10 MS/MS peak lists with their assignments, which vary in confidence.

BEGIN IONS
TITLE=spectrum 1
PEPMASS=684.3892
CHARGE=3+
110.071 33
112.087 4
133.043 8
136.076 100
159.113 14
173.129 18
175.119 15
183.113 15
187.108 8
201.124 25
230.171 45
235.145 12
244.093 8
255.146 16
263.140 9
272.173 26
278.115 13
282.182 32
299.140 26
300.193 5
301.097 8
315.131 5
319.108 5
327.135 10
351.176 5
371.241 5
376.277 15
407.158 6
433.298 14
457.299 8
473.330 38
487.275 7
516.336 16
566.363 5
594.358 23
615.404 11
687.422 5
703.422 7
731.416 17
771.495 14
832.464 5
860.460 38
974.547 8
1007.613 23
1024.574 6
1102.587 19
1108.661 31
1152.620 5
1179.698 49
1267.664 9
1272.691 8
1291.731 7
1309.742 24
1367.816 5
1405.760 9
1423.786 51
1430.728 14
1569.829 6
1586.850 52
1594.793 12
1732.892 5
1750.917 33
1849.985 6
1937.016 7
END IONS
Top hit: (tmt)-NLHHELELGVVM(ox)GK(tmt) selected as M+1 (99%)
Modified residues: a TMT 6/10/11-plex tag on the N-terminus, oxidation on M12 and a TMT 6/10/11-plex tag on K14
Intensity explained: 26%
Identified fragments: imm(H) 110.07 | intact tag 230.17 | y1 376.28 | y2 433.30 | b2 457.30 | b6++ 487.28 | y3-CH4SO 516.34 | a3 566.36 | b3 594.36 | y4-CH4SO 615.40 | a4 703.42 | b4 731.42 | y6-CH4SO 771.50 | a5 832.46 | b5 860.46 | b7 1102.59 | b9 1272.69

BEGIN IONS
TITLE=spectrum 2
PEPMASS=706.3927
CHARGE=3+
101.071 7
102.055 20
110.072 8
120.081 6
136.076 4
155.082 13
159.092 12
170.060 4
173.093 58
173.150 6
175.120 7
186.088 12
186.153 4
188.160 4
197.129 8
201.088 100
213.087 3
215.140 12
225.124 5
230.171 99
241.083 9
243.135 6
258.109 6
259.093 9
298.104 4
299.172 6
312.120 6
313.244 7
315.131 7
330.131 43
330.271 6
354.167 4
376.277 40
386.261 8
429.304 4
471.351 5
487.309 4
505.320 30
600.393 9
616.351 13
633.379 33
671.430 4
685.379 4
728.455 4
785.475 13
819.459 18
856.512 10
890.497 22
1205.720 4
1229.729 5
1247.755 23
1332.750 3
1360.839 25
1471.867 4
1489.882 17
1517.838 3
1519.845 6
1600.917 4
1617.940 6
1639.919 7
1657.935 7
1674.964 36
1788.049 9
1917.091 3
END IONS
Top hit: AEELGQELK(tmt)AWQEK(tmt) (99%)
Modified residues: a TMT 6/10/11-plex tag on K9 and a TMT 6/10/11-plex tag on K14
Intensity explained: 83%
Identified fragments: imm(Q) 101.07 | imm(E) 102.06 | imm(W) 159.09 | a2 173.09 | GQ internal 186.09 | b2 201.09 | EL-CO internal 215.14 | EL-H2O internal 225.12 | intact tag 230.17 | EE-H2O internal 241.08 | EL internal 243.14 | QE internal 258.11 | EE internal 259.09 | LGQ internal 299.17 | b3-H2O 312.12 | GQE internal 315.13 | b3 330.13 | y1 376.28 | K(tmt)A internal 429.30 | LK(tmt) internal 471.35 | y2-H2O 487.31 | y2 505.32 | ELK(tmt) internal 600.39 | y3-NH3 616.35 | y3 633.38 | ELK(tmt)A internal 671.43 | QELK(tmt) internal 728.46 | y4 819.46 | y5 890.50 | y6 1247.76 | y7 1360.84 | y8-H2O 1471.87 | y8 1489.88 | y9-NH3 1600.92 | y9 1617.94 | y10-NH3 1657.94 | y10 1674.96 | y11 1788.05 | y12 1917.09

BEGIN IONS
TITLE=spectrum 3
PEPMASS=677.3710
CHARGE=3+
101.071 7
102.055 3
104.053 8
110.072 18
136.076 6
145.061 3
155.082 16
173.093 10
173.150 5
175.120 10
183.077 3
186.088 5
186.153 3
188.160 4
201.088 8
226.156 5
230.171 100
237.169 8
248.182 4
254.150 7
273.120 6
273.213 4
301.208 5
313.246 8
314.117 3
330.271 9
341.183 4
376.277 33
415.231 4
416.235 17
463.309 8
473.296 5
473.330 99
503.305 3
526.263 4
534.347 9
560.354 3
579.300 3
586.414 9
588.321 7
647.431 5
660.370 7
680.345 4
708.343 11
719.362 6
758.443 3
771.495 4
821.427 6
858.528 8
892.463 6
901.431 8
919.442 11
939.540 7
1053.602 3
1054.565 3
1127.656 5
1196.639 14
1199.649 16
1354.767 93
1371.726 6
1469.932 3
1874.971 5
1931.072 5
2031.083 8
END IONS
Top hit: EAMDDK(tmt)PGVSGQLPK(tmt) (99%)
Modified residues: a TMT 6/10/11-plex tag on K6 and a TMT 6/10/11-plex tag on K15
Intensity explained: 49%
Identified fragments: imm(Q) 101.07 | a1 102.06 | imm(M) 104.05 | a2 173.09 | b2-H2O 183.08 | b2 201.09 | intact tag 230.17 | y2++ 237.17 | PGV internal 254.15 | SGQ internal 273.12 | b3-H2O 314.12 | PGVS internal 341.18 | y1 376.28 | y2 473.33 | PGVSGQ internal 526.26 | y3 586.41 | DDK(tmt) internal 588.32 | MDDK(tmt) internal 719.36 | y5 771.50 | y6 858.53 | b6-H2O 901.43 | b6 919.44

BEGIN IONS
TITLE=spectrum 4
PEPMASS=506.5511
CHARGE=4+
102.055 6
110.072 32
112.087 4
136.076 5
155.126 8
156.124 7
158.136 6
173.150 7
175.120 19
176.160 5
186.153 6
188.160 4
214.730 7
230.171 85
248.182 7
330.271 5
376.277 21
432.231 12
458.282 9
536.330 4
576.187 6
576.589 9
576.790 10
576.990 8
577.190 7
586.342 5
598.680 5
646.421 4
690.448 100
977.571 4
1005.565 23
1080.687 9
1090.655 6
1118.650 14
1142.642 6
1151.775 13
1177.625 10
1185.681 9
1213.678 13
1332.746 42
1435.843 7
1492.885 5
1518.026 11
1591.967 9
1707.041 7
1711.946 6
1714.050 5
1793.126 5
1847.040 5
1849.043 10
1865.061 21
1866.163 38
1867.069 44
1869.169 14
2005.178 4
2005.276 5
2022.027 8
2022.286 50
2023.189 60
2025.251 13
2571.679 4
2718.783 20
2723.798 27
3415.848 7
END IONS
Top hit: (tmt)-SDSEK(tmt)IVN(deam)GTK(tmt)R selected as M+1 (35%)
Identified fragments: imm(E) 102.06 | imm(R-NH3) 112.09 | y1 175.12 | intact tag 230.17 | b2 432.23 | y4 690.45 | a5 977.57 | b5 1005.57 | a6 1090.66 | b6 1118.65 | b8 1332.75

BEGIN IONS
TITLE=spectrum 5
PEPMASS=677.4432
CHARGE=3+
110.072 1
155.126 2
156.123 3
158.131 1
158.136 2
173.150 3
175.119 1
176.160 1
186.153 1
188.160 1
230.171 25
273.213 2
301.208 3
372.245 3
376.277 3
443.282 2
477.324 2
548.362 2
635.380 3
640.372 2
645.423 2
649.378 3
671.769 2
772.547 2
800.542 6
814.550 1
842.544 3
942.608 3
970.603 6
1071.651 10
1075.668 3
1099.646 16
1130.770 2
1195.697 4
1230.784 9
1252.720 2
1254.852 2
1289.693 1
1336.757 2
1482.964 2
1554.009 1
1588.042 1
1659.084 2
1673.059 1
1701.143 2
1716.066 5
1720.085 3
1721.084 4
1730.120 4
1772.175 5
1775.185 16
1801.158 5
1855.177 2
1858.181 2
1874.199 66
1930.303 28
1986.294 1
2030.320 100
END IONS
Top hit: (tmt)-AAAK(tmt)PK(tmt)K(succ)ATK(tmt) (40%)
Identified fragments: intact tag 230.17 | a1 273.21 | b1 301.21 | b2 372.25 | y1 376.28 | b3 443.28 | y2 477.32 | y3 548.36 | prec-NH3+++ 671.77 | a4 772.55 | b4 800.54 | y6 1230.78 | b6 1254.85 | b7 1482.96 | b8 1554.01 | y7 1588.04 | y8 1659.08 | y9 1730.12 | prec 2030.32

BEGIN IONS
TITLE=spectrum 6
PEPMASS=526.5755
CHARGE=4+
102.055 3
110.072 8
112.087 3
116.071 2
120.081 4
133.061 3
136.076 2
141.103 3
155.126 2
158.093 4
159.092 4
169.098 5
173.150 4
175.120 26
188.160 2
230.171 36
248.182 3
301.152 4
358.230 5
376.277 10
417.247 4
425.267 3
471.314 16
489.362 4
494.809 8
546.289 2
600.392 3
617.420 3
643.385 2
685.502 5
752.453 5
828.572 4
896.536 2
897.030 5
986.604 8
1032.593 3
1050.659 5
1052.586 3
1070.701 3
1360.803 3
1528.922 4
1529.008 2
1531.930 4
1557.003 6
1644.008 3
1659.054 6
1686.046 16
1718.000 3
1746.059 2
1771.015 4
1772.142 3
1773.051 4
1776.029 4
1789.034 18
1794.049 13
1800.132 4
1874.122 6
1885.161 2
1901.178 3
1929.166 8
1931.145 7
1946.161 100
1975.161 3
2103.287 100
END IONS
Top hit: (tmt)-QLK(tmt)LEK(tmt)EELER selected as M+1 (99%)
Modified residues: a TMT 6/10/11-plex tag on the N-terminus, a TMT 6/10/11-plex tag on K3 and a TMT 6/10/11-plex tag on K6
Intensity explained: 24%
Identified fragments: imm(E) 102.06 | imm(R-NH3) 112.09 | y1-NH3 158.09 | y1 175.12 | intact tag 230.17 | b1 358.23 | y3 417.25 | b2 471.31 | y4 546.29 | b3 828.57 | y6 1032.59 | b5 1070.70 | a7 1529.01 | b7 1557.00 | b8 1686.05

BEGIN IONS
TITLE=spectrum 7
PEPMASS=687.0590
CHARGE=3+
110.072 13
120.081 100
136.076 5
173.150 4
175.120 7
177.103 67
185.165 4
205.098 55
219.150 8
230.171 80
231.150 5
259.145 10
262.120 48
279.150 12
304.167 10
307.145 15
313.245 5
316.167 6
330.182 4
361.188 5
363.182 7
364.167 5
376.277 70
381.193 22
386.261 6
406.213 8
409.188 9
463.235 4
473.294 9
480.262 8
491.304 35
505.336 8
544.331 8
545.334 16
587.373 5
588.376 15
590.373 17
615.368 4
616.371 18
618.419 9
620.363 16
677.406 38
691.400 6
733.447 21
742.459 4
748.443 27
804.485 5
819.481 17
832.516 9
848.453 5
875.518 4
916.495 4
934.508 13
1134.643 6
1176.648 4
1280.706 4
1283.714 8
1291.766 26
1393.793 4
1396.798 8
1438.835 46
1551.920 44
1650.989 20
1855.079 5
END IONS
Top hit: GFGFVLFK(tmt)DAASVDK(tmt) (99%)
Modified residues: a TMT 6/10/11-plex tag on K8 and a TMT 6/10/11-plex tag on K15
Intensity explained: 76%
Identified fragments: imm(F) 120.08 | a2 177.10 | b2 205.10 | intact tag 230.17 | b3 262.12 | GFV internal 304.17 | y1 376.28 | a4 381.19 | b4 409.19 | y2-H2O 473.29 | y2 491.30 | FK(tmt) internal 505.34 | K(tmt)DA internal 544.33 | y3 590.37 | K(tmt)DAA internal 615.37 | LFK(tmt) internal 618.42 | FK(tmt)D internal 620.36 | y4 677.41 | FK(tmt)DA internal 691.40 | LFK(tmt)D internal 733.45 | y5 748.44 | y6 819.48 | y7-H2O 916.50 | y7 934.51 | y8 1291.77 | y9 1438.84 | y10 1551.92 | y11 1650.99 | y13 1855.08

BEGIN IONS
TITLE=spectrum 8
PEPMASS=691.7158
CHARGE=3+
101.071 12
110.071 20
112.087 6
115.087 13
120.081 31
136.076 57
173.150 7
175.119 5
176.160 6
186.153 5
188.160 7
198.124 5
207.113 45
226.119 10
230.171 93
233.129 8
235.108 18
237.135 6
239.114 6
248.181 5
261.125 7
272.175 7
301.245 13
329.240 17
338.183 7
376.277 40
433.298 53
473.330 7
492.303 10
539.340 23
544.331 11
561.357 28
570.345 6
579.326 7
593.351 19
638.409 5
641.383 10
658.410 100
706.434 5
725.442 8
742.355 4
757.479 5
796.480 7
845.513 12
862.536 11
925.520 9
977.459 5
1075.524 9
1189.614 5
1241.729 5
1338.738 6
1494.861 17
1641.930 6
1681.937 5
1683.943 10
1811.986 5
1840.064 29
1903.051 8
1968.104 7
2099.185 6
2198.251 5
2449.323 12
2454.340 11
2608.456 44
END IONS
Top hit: AYFDLQTHVIQVPQGK(tmt) (90%)
Modified residues: a TMT 6/10/11-plex tag on K16
Intensity explained: 57%
Identified fragments: imm(Q) 101.07 | imm(H) 110.07 | imm(F) 120.08 | imm(Y) 136.08 | PQ-CO internal 198.12 | a2 207.11 | PQ internal 226.12 | intact tag 230.17 | b2 235.11 | HV internal 237.14 | TH internal 239.11 | THV internal 338.18 | y1 376.28 | y2 433.30 | y3-NH3 544.33 | y3 561.36 | y4-NH3 641.38 | y4 658.41 | y5 757.48 | b9 1075.52

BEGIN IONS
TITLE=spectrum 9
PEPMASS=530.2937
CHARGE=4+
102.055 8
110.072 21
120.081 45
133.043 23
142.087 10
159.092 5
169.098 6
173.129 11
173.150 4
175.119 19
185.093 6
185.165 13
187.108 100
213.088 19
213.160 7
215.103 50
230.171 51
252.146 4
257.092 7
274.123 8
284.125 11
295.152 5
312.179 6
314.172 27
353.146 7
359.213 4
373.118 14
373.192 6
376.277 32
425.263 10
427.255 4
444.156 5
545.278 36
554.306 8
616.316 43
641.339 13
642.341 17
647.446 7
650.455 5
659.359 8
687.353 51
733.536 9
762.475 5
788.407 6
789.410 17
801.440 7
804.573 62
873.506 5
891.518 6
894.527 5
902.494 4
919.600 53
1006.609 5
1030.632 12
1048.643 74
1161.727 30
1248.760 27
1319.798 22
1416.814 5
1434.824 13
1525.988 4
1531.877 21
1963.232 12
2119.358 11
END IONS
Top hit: DVVIC(cam)PDASLEDAK(tmt)K(tmt) (99%)
Modified residues: carbamidomethylation on C5, a TMT 6/10/11-plex tag on K14 and a TMT 6/10/11-plex tag on K15
Intensity explained: 62%
Identified fragments: imm(E) 102.06 | imm(C(cam)) 133.04 | PD-CO internal 185.09 | VI-CO internal 185.17 | a2 187.11 | PD internal 213.09 | VI internal 213.16 | b2 215.10 | intact tag 230.17 | IC(cam) internal 274.12 | PDA internal 284.13 | b3 314.17 | C(cam)PD internal 373.12 | VIC(cam) internal 373.19 | y1 376.28 | b4 427.26 | C(cam)PDA internal 444.16 | y2 733.54 | y3 804.57 | y4 919.60 | y5-H2O 1030.63 | y5 1048.64 | y6 1161.73 | y7 1248.76 | y8 1319.80 | y9-H2O 1416.81 | y9 1434.82 | y10 1531.88

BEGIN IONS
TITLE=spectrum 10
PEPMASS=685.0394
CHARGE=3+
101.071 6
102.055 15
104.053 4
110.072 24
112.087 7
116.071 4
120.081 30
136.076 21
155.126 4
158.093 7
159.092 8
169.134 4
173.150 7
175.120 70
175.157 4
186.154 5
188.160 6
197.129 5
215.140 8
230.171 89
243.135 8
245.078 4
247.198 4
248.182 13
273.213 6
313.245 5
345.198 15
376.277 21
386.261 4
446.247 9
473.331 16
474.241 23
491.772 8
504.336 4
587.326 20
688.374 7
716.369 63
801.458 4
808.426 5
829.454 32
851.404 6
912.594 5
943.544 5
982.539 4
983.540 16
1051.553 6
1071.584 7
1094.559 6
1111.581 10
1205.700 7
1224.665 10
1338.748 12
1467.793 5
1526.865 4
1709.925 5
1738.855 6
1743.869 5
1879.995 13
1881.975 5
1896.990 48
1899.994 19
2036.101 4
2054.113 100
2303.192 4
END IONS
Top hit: (tmt)-DELEIIEGMK(tmt)FDR (99%)
Modified residues: a TMT 6/10/11-plex tag on the N-terminus and a TMT 6/10/11-plex tag on K10
Intensity explained: 48%
Identified fragments: imm(E) 102.06 | imm(M) 104.05 | imm(R-NH3) 112.09 | imm(F) 120.08 | y1-NH3 158.09 | y1 175.12 | intact tag 230.17 | b1 345.20 | a2 446.25 | b2 474.24 | y6++ 491.77 | b3 587.33 | a4 688.37 | b4 716.37 | a5 801.46 | b5 829.45 | y6 982.54 | b7 1071.58 | y7-NH3 1094.56 | y7 1111.58 | y8 1224.67

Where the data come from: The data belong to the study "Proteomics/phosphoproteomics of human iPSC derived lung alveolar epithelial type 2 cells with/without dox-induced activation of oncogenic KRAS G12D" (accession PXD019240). Origin (species): Homo sapiens. Cleavage enzyme: trypsin. Mass spectrometer: Q Exactive HF-X. Fragment peaks have been charge-reduced to 1+ wherever their charge could be determined.